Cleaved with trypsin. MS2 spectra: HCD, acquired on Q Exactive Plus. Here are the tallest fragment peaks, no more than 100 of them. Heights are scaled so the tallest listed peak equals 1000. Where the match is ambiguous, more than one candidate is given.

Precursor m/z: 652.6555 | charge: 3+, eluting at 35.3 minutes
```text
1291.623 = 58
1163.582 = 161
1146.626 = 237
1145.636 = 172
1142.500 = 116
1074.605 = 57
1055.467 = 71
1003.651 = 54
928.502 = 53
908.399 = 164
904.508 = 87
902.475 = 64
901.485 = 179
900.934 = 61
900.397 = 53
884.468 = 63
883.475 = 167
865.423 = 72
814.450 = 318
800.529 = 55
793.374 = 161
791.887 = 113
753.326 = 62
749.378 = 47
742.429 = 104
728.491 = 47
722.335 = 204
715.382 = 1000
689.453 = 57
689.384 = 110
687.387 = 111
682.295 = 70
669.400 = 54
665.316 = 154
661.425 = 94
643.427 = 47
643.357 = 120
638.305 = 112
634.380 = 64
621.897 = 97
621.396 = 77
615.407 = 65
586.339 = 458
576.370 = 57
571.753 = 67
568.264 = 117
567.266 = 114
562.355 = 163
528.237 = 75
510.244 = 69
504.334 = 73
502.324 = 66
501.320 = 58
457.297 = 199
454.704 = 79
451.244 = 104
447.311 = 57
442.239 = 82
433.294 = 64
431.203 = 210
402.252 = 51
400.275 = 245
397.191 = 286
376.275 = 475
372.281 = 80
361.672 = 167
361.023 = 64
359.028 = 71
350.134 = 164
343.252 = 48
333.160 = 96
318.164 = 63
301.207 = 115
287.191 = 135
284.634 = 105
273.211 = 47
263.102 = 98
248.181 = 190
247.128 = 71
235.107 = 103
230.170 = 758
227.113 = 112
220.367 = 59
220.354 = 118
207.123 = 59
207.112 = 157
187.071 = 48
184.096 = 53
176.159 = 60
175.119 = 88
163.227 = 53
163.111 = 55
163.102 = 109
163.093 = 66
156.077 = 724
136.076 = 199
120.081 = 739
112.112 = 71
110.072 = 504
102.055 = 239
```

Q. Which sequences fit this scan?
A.
- [+229.1629]-GLGEEVSFDAGPHGFAH - very high, 99%

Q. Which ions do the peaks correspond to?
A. {"102.055": "Imm-E", "110.072": "Imm-H", "120.081": "Imm-F", "156.077": "y1", "187.071": "int GE", "207.112": "int SF-CO", "227.113": "y2", "230.170": "whole tag", "235.107": "int SF", "263.102": "int FD", "284.634": "y5(2+)", "287.191": "b1", "333.160": "y6(2+)", "350.134": "int SFD", "361.672": "y7(2+)", "372.281": "a2", "397.191": "y8(2+)", "400.275": "b2", "431.203": "y4", "454.704": "y9(2+)", "457.297": "b3", "510.244": "int PHGFA", "528.237": "y10(2+)", "568.264": "y5", "571.753": "y11(2+)", "586.339": "b4", "665.316": "y6", "687.387": "a5", "715.382": "b5", "722.335": "y7", "791.887": "b14(2+)", "793.374": "y8", "814.450": "b6", "865.423": "b15(2+)", "883.475": "b7-H2O", "900.934": "b16(2+)", "901.485": "b7", "908.399": "y9", "1055.467": "y10", "1142.500": "y11", "1163.582": "b9"}

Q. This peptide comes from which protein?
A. SpoIID/LytB domain-containing protein (E8L03_00835, A0ABX6NCS7), residues 235 to 251; the same sequence is also encoded elsewhere (other genes: 1).

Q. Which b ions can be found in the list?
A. b1, b2, b3, b4, b5, b6, b7, b9, b14, b15 and b16.

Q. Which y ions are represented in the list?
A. y1, y2, y4, y5, y6, y7, y8, y9, y10 and y11.

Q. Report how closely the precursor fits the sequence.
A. By calculation the m/z is 652.6532, which means an error of +3.6 ppm.